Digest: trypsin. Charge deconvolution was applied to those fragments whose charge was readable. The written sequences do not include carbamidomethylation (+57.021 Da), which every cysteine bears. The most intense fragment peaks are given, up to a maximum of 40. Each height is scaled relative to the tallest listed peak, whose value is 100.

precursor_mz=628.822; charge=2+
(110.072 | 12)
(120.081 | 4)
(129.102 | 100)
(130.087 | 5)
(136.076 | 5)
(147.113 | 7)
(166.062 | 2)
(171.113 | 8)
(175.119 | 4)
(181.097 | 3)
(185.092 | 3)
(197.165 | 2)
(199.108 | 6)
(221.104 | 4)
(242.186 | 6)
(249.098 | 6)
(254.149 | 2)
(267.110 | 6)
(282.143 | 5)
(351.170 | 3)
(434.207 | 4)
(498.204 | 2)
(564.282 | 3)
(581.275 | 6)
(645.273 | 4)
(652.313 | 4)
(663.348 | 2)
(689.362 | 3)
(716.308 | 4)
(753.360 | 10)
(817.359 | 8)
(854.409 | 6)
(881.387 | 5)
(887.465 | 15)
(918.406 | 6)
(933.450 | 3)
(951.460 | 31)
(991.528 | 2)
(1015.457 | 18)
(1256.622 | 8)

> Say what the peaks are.
147.113,y1 +K
351.170,y3 +M[Oxidation]G
498.204,y4 +M[Oxidation]
645.273,y5 +F
716.308,y6 +A
817.359,y7 +T
918.406,y8 +T
1015.457,y9 +P
242.186,b2 +LK
129.102,y1-18
130.087,y1-17
434.207,y4-64
581.275,y5-64
652.313,y6-64
753.360,y7-64
854.409,y8-64
951.460,y9-64
120.081,Imm-F

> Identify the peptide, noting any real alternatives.
LKPTTAFM[Oxidation]M[Oxidation]GK, probability 99%